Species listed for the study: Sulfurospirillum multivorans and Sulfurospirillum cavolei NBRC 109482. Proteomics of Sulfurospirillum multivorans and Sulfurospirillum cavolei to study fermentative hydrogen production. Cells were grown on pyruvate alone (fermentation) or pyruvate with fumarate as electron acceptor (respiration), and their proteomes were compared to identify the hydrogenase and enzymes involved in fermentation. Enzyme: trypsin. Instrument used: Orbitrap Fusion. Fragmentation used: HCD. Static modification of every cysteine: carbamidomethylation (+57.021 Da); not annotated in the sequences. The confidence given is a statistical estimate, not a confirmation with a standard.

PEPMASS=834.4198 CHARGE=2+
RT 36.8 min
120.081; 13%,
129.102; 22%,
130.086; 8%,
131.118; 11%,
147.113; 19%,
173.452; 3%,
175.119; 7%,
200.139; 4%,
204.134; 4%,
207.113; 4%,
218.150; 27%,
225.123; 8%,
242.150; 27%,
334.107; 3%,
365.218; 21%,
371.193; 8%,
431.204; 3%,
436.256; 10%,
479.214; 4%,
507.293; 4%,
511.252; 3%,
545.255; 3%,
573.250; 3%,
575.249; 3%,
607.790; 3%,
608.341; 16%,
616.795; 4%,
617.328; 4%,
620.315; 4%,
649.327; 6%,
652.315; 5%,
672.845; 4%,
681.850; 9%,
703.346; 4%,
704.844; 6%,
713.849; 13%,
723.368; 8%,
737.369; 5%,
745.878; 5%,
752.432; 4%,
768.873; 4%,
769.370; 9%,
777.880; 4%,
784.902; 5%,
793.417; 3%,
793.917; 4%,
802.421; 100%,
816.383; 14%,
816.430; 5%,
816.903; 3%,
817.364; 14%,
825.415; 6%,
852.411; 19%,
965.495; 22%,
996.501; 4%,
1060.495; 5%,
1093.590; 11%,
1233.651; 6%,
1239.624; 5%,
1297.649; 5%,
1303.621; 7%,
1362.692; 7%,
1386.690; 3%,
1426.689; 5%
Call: LQEGM(+15.99)KIEDTAAFAK
Reliability: 0.99
Modifications: oxidation on M5
Calculated mass: 1666.8236 Da
Error: +0.9 ppm
Matched intensity: 84%
Protein's organism: Sulfurospirillum multivorans
Measured neutral mass: 1666.825 Da
Order taken from the database: G4-M5
What each peak is: 120.081 immonium F | 129.102 y1-H2O | 130.086 y1-NH3 | 147.113 y1 | 200.139 y2-H2O | 218.150 y2 | 225.123 b2-NH3 | 242.150 b2 | 334.107 EGM(+15.99) internal | 365.218 y3 | 371.193 b3 | 436.256 y4 | 507.293 y5 | 511.252 b5-CH4SO | 575.249 b5 | 607.790 b11-H2O^2 | 608.341 y6 | 616.795 b11^2 | 617.328 y12-CH4SO^2 | 649.327 y12^2 | 652.315 b12^2 | 681.850 y13-CH4SO^2 | 703.346 b6 | 704.844 y13-H2O^2 | 713.849 y13^2 | 723.368 y7 | 745.878 y14-CH4SO^2 | 752.432 b7-CH4SO | 768.873 y14-H2O^2 | 769.370 y14-NH3^2 | 777.880 y14^2 | 802.421 precursor-CH4SO^2 | 816.430 b7 | 825.415 precursor-H2O^2 | 852.411 y8 | 965.495 y9 | 996.501 b9-CH4SO | 1060.495 b9 | 1093.590 y10 | 1233.651 y12-CH4SO | 1239.624 b12-CH4SO | 1297.649 y12 | 1303.621 b12 | 1362.692 y13-CH4SO | 1386.690 b13-CH4SO | 1426.689 y13